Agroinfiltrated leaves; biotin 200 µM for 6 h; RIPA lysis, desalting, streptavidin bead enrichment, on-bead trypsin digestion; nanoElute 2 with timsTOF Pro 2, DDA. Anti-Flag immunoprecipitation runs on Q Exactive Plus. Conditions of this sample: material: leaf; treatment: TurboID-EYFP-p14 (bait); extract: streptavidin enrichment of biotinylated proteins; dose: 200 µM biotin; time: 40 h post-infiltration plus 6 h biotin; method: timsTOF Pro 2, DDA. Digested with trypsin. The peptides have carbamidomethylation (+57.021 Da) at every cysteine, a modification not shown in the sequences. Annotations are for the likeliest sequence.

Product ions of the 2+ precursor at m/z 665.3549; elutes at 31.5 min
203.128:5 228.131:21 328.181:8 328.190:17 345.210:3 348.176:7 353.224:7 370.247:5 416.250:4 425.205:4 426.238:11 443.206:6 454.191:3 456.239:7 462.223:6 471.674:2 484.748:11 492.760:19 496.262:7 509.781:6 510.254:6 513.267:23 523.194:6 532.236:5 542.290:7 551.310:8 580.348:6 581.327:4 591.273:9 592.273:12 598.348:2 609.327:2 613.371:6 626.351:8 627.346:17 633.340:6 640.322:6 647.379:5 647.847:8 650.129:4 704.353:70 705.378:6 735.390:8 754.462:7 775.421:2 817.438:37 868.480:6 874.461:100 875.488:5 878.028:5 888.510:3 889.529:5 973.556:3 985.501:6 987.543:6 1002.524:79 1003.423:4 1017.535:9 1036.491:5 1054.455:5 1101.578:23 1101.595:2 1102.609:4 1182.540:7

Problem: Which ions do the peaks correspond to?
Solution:
m/z 462.223: y4
m/z 591.273: y5 +E
m/z 704.353: y6 +I
m/z 817.438: y7 +I
m/z 874.461: y8 +G
m/z 1002.524: y9 +Q
m/z 1101.595: y10 +V
m/z 328.190: b3 +DLV
m/z 456.239: b4 +Q
m/z 513.267: b5 +G
m/z 626.351: b6 +I
m/z 868.480: b8 +IE
m/z 985.501: y9-17
m/z 492.760: y9-18^2
m/z 542.290: y10-18^2
m/z 609.327: b6-17

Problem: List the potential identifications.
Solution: DLVQGIIEGETR
Est. probability: 99%

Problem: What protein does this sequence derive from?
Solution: Flotillin-like (LOC104228112, A0A1U7WFS0, Nicotiana sylvestris), residues 96 to 107; the same sequence is also encoded elsewhere (other genes: 1).

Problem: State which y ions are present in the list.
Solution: y4, y5, y6, y7, y8, y9 and y10.

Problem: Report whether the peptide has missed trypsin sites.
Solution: Count: 0.